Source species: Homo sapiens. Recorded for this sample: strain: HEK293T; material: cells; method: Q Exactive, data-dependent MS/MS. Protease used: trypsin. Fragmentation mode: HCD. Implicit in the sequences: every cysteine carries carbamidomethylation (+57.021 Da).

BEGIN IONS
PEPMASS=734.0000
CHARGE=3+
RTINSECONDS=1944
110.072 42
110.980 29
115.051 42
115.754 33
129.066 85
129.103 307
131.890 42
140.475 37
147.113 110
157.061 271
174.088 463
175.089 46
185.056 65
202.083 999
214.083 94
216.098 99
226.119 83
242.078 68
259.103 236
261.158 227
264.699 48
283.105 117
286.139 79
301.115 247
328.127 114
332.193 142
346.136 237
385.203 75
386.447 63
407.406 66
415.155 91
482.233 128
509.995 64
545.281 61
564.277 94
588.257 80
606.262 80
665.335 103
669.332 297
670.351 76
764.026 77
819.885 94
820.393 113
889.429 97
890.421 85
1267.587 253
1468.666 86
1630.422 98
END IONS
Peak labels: 147.113 y1, 261.158 y2, 332.193 y3, 564.277 y5, 665.335 y6, 889.429 y8, 1267.587 y12, 1468.666 y15, 819.885 y17++, 202.083 b2, 259.103 b3, 346.136 b4, 129.103 y1-H2O, 185.056 b2-NH3, 242.078 b3-NH3, 328.127 b4-H2O, 415.155 b5-H2O, 174.088 a2, 115.051 internal GG, 216.098 internal SQ, 110.072 imm(H), 175.089 a2 isotope, 820.393 y17++ isotope
Interpretation: NSGSSQGLGGSPGSHSHTTMANK picked at isotope +1 (confidence 90%)
PTMs: none
Calculated mass: 2197.9771 Da
Intensity explained: 63%
Neutral mass: 2198.978 Da (M+1 peak)
Order not shown by the fragments: N1-S2, S5-Q6, G7-L8, G9-S11, P12-H15, S16-H17, T19-M20